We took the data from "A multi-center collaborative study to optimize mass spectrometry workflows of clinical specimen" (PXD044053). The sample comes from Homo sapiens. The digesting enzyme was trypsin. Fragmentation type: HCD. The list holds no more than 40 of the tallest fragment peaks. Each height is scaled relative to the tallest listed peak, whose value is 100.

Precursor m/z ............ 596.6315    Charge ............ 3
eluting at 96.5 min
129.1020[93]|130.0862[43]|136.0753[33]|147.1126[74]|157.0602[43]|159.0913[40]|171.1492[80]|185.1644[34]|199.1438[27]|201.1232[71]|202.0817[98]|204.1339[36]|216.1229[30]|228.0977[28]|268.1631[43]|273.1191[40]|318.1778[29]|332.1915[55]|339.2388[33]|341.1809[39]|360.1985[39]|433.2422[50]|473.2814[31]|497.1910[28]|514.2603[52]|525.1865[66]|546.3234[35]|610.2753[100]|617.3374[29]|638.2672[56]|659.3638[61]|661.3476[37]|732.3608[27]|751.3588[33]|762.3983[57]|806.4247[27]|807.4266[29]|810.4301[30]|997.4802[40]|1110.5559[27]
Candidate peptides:
1. SNALDIIFQTDLTGQK with an aluminium ion in place of three protons (+23.958 Da); the site is not settled 90%
Protein match: Complement C1s subcomponent (C1S, P09871); Protein's organism: Homo sapiens
Ion assignments: 129.1020 is y1-H2O | 130.0862 is y1-NH3 | 147.1126 is y1 | 202.0817 is b2 | 273.1191 is b3 | 332.1915 is y3 | 433.2422 is y4 | 497.1910 is a5 | 525.1865 is b5 | 546.3234 is y5 | 610.2753 is a6 | 638.2672 is b6 | 661.3476 is y6 | 751.3588 is b7 | 762.3983 is y7